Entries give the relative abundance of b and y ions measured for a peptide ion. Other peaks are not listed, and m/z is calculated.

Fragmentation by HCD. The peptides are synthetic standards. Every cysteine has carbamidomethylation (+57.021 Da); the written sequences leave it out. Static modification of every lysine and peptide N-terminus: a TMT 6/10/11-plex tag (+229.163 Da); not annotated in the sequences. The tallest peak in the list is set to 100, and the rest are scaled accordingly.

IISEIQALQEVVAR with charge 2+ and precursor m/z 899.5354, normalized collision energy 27
- 175.119 21 "y1"
- 246.156 10 "y2"
- 343.254 100 "b1"
- 345.224 11 "y3"
- 444.293 23 "y4"
- 456.338 62 "b2"
- 543.370 19 "b3"
- 573.336 6 "y5"
- 672.413 28 "b4"
- 701.394 9 "y6"
- 728.412 2 "y13++"
- 785.497 23 "b5"
- 814.478 9 "y7"
- 885.515 12 "y8"
- 913.556 13 "b6"
- 984.593 9 "b7"
- 1013.574 14 "y9"
- 1097.677 8 "b8"
- 1126.658 11 "y10"
- 1225.735 2 "b9"
- 1255.700 3 "y11"
- 1342.733 12 "y12"
- 1354.778 3 "b10"
- 1455.817 11 "y13"

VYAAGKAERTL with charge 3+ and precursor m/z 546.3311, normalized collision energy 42
- 132.102 13 "y1"
- 233.150 18 "y2"
- 329.239 100 "b1"
- 389.251 40 "y3"
- 473.798 3 "y6++"
- 492.302 60 "b2"
- 502.309 9 "y7++"
- 518.293 10 "y4"
- 524.831 78 "b6++"
- 537.827 15 "y8++"
- 560.350 46 "b7++"
- 563.339 68 "b3"
- 573.346 20 "y9++"
- 589.330 18 "y5"
- 624.871 69 "b8++"
- 634.376 36 "b4"
- 654.877 86 "y10++"
- 691.398 11 "b5"
- 1003.610 8 "y7"
- 1074.647 10 "y8"
- 1145.684 9 "y9"
- 1308.747 18 "y10"

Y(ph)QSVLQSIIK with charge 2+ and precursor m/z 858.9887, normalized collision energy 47
- 376.276 100 "y1"
- 473.200 85 "b1"
- 489.360 49 "y2"
- 601.258 54 "b2"
- 602.444 11 "y3"
- 688.290 43 "b3"
- 689.476 16 "y4"
- 787.359 35 "b4"
- 817.534 6 "y5"
- 900.443 24 "b5"
- 930.619 5 "y6"
- 1028.502 11 "b6"
- 1115.534 2 "b7"